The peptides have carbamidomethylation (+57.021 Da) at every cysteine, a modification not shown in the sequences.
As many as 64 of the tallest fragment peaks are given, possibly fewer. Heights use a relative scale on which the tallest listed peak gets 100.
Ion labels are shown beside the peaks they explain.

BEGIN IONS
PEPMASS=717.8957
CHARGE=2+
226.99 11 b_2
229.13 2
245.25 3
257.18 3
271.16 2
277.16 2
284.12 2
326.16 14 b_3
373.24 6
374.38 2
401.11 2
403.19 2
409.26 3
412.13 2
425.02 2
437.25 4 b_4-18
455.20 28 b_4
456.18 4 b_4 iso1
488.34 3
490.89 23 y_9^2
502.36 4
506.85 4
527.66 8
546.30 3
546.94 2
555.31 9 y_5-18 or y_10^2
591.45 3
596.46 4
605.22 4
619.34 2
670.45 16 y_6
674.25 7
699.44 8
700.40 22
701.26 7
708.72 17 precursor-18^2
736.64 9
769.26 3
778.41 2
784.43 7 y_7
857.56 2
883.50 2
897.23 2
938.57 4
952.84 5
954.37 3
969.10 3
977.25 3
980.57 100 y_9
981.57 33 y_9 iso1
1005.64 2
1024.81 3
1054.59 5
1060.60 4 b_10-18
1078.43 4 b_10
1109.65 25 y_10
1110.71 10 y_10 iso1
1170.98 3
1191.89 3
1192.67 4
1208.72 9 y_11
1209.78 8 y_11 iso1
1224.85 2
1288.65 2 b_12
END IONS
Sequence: [Acetyl]-IAVEPVNPSELPK - 80%; something else - 20%
Observed mass: 1433.777 Da

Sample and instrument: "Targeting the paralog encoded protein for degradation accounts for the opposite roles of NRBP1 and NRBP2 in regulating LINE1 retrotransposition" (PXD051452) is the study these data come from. The sample was sourced from Homo sapiens. The study asks how the paralogous pseudokinases NRBP1 and NRBP2 regulate LINE1 retrotransposition. Endogenous NRBP1/2 was immunoprecipitated from MCF-7 cells with an antibody recognising both proteins and compared with a normal rabbit IgG control, in three replicates, to define the interactome. Sample details: strain: MCF-7; material: cells; extract: immunoprecipitate, in-gel trypsin digest. The protein sample was treated with trypsin for digestion. The fragment scans are low resolution (about ±0.5 m/z).